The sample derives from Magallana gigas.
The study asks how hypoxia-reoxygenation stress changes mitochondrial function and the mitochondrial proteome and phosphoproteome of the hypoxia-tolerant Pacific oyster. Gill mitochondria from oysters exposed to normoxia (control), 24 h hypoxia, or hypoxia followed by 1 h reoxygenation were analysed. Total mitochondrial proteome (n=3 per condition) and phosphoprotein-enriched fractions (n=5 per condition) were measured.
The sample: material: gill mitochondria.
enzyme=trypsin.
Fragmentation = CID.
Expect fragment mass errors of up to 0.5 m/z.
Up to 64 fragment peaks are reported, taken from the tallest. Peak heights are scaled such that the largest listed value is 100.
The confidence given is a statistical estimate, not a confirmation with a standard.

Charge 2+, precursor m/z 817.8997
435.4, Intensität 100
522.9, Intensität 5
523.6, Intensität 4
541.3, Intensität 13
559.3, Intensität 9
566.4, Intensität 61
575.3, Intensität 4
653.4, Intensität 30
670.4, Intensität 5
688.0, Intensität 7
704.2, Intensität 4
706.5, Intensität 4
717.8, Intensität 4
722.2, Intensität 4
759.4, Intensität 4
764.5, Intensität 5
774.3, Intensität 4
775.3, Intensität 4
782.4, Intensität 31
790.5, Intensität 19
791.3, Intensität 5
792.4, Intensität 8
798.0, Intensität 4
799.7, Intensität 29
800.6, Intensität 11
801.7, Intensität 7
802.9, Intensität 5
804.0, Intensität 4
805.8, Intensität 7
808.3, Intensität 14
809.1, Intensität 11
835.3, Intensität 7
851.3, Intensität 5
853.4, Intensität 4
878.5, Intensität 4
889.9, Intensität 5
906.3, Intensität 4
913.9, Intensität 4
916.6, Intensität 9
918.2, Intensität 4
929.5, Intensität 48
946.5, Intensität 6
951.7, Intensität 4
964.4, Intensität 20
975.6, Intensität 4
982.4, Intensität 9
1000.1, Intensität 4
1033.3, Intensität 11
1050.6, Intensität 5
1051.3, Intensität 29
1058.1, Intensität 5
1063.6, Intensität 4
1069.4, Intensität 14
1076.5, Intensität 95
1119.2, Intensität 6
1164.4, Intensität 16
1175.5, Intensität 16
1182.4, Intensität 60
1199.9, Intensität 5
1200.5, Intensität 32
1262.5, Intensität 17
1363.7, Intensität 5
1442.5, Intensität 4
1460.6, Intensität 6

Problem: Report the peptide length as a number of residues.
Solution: Number of residues: 14.

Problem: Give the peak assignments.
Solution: y3 (435.4) | y4 (566.4) | y5 (653.4) | y6 (782.4) | y7 (929.5) | y8 (1076.5) | y9 (1175.5) | y10 (1262.5) | y11 (1363.7) | y12^2+ (717.8) | b6 (559.3) | b7 (706.5) | b8 (853.4) | b9 (982.4) | b10 (1069.4) | b11 (1200.5) | b13 (1460.6) | y6-18 (764.5) | b6-18 (541.3) | b8-18 (835.3) | b9-18 (964.4)

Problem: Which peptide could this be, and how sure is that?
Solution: {"ISATSVFFESMPYR": "99%"}

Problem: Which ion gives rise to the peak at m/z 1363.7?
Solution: m/z 1363.7 is due to y11, that is, the last 11 residues (TSVFFESMPYR), charge 1+.

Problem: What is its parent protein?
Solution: Serine hydroxymethyltransferase (CGI_10008707, K1QCY0), residues 169 to 182 (other genes whose proteins hold it: 1).

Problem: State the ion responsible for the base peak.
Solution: m/z 435.4 is y3: the last 3 residues (PYR), charge 1+.